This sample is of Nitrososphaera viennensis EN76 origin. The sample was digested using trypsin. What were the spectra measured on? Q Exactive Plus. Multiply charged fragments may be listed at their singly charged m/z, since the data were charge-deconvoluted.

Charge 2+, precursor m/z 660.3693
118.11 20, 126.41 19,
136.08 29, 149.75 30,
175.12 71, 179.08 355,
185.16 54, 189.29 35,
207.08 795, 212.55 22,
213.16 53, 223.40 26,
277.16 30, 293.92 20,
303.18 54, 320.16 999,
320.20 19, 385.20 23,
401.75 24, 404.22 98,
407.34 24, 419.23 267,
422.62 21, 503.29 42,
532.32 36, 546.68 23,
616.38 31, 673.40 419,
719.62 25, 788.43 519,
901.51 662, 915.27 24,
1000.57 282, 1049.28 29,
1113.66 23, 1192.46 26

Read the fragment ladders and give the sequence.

The neutral mass is 1318.724 Da for the 2+ precursor at m/z 660.3693.

For the y series, read from the C-terminus and start from water plus a proton (19.018):
y1 175.12: +156.10 = R
y2 303.18: +128.06 = Q
y3 404.22: +101.04 = T
y4 503.29: +99.07 = V
y5 616.38: +113.09 = L/I
y6 673.40: +57.02 = G
y7 788.43: +115.03 = D
y8 901.51: +113.08 = L/I
y9 1000.57: +99.06 = V
y10 1113.66: +113.09 = L/I
From the last y ion to the whole peptide (MH+): 206.07 = Y with the terminal +43.01

The b ladder begins at 1.007 (a proton) and is read from the N-terminus:
b1 207.08: +206.07 = Y with the terminal +43.01
b2 320.16: +113.08 = L/I
b3 419.23: +99.07 = V
b4 532.32: +113.09 = L/I

Matched peptide: (+43.01)-YLVIDGIVTQR. Calculated mass: 1318.725 Da. The ladders do not distinguish L from I.

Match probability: 0.90
Fragment assignments: 136.08 (immonium Y), 175.12 (y1), 179.08 (a1), 185.16 (LV-CO internal), 207.08 (b1), 213.16 (LV internal), 303.18 (y2), 320.16 (b2), 404.22 (y3), 419.23 (b3), 503.29 (y4), 532.32 (b4), 616.38 (y5), 673.40 (y6), 788.43 (y7), 901.51 (y8), 1000.57 (y9), 1113.66 (y10)